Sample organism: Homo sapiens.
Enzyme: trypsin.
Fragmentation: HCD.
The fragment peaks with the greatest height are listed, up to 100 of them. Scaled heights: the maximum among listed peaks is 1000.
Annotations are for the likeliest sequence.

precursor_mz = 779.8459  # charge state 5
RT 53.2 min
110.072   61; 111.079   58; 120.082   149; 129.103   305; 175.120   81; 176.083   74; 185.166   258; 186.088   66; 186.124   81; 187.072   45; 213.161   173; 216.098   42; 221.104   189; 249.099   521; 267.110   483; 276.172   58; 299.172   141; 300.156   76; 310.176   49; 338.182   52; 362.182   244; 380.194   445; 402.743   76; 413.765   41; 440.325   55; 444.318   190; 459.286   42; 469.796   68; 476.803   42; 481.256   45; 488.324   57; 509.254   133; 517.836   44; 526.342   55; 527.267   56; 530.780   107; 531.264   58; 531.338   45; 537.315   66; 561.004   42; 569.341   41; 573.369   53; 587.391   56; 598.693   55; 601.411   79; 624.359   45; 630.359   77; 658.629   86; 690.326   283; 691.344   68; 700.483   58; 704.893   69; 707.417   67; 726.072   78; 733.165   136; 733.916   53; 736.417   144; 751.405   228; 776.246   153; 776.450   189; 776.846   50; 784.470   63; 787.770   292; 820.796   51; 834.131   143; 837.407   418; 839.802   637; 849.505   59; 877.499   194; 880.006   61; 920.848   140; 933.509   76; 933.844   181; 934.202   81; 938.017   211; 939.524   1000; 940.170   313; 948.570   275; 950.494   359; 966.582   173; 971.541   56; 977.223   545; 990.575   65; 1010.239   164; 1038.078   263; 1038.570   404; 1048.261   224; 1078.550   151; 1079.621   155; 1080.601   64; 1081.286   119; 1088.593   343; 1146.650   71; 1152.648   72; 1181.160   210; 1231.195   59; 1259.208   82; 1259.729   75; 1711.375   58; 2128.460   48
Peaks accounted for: 939.524 -> y24+++, 839.802 -> y21+++, 977.223 -> y25+++, 249.099 -> b2-H2O+, 267.110 -> b2+, 380.194 -> b3+, 837.407 -> y6+, 1038.570 -> y16++ M+1, 950.494 -> y7+, 1088.593 -> y17++, 787.770 -> y19+++, 690.326 -> y5+, 948.570 -> b8-H2O+, 1038.078 -> y16++, 185.166 -> int VL-CO, 362.182 -> b3-H2O+, 938.017 -> y14++, 1181.160 -> y19++, 877.499 -> y22+++, 776.450 -> precursor-NH3^5, 966.582 -> b8+, 213.161 -> int VL, 1010.239 -> y26+++, 776.246 -> precursor-H2O^5, 1078.550 -> y8+, 120.082 -> imm(F), 736.417 -> b6-H2O+, 509.254 -> b4-H2O+, 530.780 -> y8-H2O++, 1259.208 -> y21++, 175.120 -> y1+, 186.124 -> int GK, 726.072 -> y17+++, 300.156 -> int IGE, 1152.648 -> y18++, 110.072 -> imm(H), 849.505 -> b7-H2O+, 276.172 -> int FK, 531.264 -> y8-NH3++, 488.324 -> int LFKV, 527.267 -> b4+, 440.325 -> int KVLV, 338.182 -> y2+, 820.796 -> y20+++, 187.072 -> int GE, 531.338 -> b9-H2O++, 624.359 -> b11-H2O++, 216.098 -> int SQ
Sequence: EHLFKVLVIGELGVGKTSIIKRYVHQLFSQHYR (prob. 99%)
PTMs: none
Source protein: Ras-related protein Rab-32 (RAB32, Q13637)
Location: 23-55
Neutral mass: 3894.193 Da